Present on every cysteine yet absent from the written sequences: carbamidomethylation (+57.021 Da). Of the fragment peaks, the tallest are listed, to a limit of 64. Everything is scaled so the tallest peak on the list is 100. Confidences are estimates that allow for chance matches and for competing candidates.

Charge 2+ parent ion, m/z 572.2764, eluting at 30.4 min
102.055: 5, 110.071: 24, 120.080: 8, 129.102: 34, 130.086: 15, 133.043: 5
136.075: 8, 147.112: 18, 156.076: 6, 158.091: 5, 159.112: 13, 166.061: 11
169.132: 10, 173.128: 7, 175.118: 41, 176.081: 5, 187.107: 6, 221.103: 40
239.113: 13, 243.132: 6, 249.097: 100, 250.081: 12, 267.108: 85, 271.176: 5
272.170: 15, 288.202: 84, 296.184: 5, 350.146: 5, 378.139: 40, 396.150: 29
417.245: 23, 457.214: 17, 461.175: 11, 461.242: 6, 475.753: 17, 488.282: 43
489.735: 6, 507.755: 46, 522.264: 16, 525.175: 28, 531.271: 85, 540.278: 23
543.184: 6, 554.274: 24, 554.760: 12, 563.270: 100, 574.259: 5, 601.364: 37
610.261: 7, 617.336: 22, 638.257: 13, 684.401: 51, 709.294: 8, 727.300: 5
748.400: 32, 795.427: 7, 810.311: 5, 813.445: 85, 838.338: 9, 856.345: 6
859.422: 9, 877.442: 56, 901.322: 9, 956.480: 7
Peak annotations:
  175.12 y1 +R
  288.20 y2 +I
  417.25 y3 +E
  488.28 y4 +A
  601.36 y5 +L
  748.40 y6 +M(+15.99)
  877.44 y7 +E
  507.76 y8^2 +H
  267.11 b2 +EH
  396.15 b3 +E
  543.18 b4 +M(+15.99)
  727.30 b6 +LA
  856.35 b7 +E
  158.09 y1-NH3
  271.18 y2-NH3
  684.40 y6-CH4SO
  813.45 y7-CH4SO
  475.75 y8-CH4SO^2
  249.10 b2-H2O
  378.14 b3-H2O
  525.18 b4-H2O
  638.26 b5-H2O
  709.29 b6-H2O
  838.34 b7-H2O
  102.06 a1
  239.11 a2
  540.28 p-CH4SO^2
  563.27 p-H2O^2
  243.13 EI internal
  110.07 immonium H
Ranked matches:
* EHEM(+15.99)LAEIR - 99%
Elemental formula: C47H78N14O17S
Calculated monoisotopic mass: 1142.5390 Da
Error: -0.7 ppm
Matched intensity: 69%
Bonds covered: 8 of 8
Precursor neutral mass: 1142.538 Da
Residues whose order the peaks leave open: none

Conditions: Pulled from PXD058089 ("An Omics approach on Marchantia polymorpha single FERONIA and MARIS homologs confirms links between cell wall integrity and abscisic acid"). Biological source: Marchantia polymorpha. Conditions of this sample: run type: fraction series; material: thallus with rhizoids; pooled conditions: Tak-1, Tak-2, Mpfer-1, Mpmri-1; extract: strong cation exchange fractionation; fraction: SCX fraction 8. Digestion was done with trypsin. Precursors were fragmented using HCD; instrument: Q Exactive Plus.